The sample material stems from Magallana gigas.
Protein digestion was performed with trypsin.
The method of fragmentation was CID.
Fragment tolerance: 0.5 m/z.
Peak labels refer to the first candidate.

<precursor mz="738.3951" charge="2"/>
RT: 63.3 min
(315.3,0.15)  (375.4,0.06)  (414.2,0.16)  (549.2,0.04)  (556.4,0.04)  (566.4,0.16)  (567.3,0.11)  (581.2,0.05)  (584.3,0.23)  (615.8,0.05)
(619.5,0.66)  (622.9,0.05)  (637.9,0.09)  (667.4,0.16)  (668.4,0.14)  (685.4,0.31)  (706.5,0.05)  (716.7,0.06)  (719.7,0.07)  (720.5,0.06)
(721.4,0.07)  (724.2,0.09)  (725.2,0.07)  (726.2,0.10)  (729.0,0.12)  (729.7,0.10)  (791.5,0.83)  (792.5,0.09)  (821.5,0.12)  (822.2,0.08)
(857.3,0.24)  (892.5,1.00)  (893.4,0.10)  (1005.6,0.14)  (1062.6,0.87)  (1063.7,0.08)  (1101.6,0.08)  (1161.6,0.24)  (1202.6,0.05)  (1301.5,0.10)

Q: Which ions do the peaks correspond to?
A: 375.4 is y3 +TVR, 619.5 is y5 +PF, 791.5 is y7 +GD, 892.5 is y8 +T, 1005.6 is y9 +I, 1062.6 is y10 +G, 1161.6 is y11 +V, 581.2 is y11^2, 637.9 is y12^2 +L, 315.3 is b3 +NSL, 414.2 is b4 +V, 584.3 is b6 +GI, 685.4 is b7 +T, 857.3 is b9 +GD, 1101.6 is b11 +PF, 1202.6 is b12 +T, 1301.5 is b13 +V, 566.4 is b6-H2O, 667.4 is b7-H2O, 724.2 is b8-H2O, 556.4 is a6, 792.5 is y7 isotope, 893.4 is y8 isotope, 1063.7 is y10 isotope

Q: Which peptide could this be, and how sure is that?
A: {"NSLVGITGDPFTVR": "99%"}

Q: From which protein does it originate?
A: Protocadherin Fat 4 (CGI_10011029, K1QB61), residues 1780 to 1793; the same sequence is also encoded elsewhere (other genes: 1).

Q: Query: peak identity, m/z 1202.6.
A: You are looking at b12 at m/z 1202.6, which corresponds to the first 12 residues (NSLVGITGDPFT), charge 1+.

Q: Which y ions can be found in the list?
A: y3, y5, y7, y8, y9, y10, y11 and y12.

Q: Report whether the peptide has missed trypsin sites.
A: None present.